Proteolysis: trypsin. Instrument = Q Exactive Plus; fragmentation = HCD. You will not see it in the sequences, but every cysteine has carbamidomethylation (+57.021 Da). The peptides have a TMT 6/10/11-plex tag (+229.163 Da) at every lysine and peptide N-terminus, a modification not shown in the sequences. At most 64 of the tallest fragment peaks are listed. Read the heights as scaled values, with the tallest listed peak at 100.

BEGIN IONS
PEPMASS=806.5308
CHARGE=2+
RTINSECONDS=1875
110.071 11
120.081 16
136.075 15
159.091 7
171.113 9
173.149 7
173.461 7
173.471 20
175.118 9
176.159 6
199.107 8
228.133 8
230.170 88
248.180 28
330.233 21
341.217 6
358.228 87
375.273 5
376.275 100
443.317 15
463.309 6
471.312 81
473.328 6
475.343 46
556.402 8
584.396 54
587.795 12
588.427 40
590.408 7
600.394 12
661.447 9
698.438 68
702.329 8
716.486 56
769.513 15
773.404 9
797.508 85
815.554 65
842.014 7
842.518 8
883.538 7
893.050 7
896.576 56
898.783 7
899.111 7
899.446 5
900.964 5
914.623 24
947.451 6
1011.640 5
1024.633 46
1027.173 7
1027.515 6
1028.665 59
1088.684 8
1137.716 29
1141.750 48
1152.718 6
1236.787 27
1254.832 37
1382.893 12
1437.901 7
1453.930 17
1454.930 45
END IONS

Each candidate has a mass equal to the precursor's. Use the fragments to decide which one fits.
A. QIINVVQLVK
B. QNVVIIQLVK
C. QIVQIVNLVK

Answer: A
Matched fragment ions of the b and y series: 18 for A, 10 for B and 12 for C.

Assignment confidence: confident, 99%
Fragment matches: 228.13: IN internal; 230.17: whole tag; 330.23: a1; 341.22: IIN internal; 358.23: b1; 376.28: y1; 443.32: a2; 471.31: b2; 475.34: y2; 556.40: a3; 584.40: b3; 588.43: y3; 698.44: b4; 716.49: y4; 769.51: a5; 797.51: b5; 815.55: y5; 896.58: b6; 914.62: y6; 1011.64: y7-NH3; 1024.63: b7; 1028.67: y7; 1137.72: b8; 1141.75: y8; 1236.79: b9; 1254.83: y9